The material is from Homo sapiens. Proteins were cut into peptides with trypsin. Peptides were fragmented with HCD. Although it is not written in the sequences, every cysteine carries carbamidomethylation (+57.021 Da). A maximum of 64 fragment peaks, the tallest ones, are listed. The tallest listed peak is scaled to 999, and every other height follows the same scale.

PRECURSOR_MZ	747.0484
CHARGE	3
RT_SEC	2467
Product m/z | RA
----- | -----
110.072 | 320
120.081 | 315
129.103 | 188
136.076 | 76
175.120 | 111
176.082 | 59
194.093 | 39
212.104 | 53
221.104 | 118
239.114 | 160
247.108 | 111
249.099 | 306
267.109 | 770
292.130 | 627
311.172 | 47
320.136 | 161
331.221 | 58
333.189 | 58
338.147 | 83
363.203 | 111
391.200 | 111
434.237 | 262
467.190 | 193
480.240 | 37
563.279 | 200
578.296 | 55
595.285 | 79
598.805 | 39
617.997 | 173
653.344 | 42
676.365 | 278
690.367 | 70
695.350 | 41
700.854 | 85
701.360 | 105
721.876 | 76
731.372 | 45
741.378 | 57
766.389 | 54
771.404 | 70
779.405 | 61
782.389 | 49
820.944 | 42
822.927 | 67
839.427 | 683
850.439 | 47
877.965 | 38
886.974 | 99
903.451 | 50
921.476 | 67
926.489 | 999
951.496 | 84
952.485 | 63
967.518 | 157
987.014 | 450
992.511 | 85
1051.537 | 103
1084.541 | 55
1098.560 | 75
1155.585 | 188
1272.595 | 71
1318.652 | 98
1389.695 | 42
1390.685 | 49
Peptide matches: {"HEAEKLAAAYGMKYIETSAR": "99%"}
Mods: none | Theoretical neutral mass: 2238.1103 Da | Precursor error: +5.8 ppm | Share of listed intensity explained: 67% | Protein's organism: Homo sapiens | Residues whose order the peaks leave open: S18-A19
Peak labels: y1 175.120 | y3 333.189 | y4 434.237 | y5 563.279 | y6 676.365 | y7 839.427 | y8 967.518 | y9 1098.560 | y10 1155.585 | y10(2+) 578.296 | y11 1318.652 | y12 1389.695 | y12(2+) 695.350 | y14(2+) 766.389 | y15(2+) 822.927 | y16(2+) 886.974 | y17(2+) 951.496 | y18(2+) 987.014 | y19(2+) 1051.537 | y19(3+) 701.360 | b2 267.109 | b3 338.147 | b4 467.190 | b5 595.285 | b7 779.405 | b8 850.439 | b9 921.476 | b10 1084.541 | b13(2+) 700.854 | b14(2+) 782.389 | b16(2+) 903.451 | y16-18(2+) 877.965 | b2-18 249.099 | b3-18 320.136 | a2 239.114 | int(AYG) 292.130 | immonium H 110.072 | immonium Y 136.076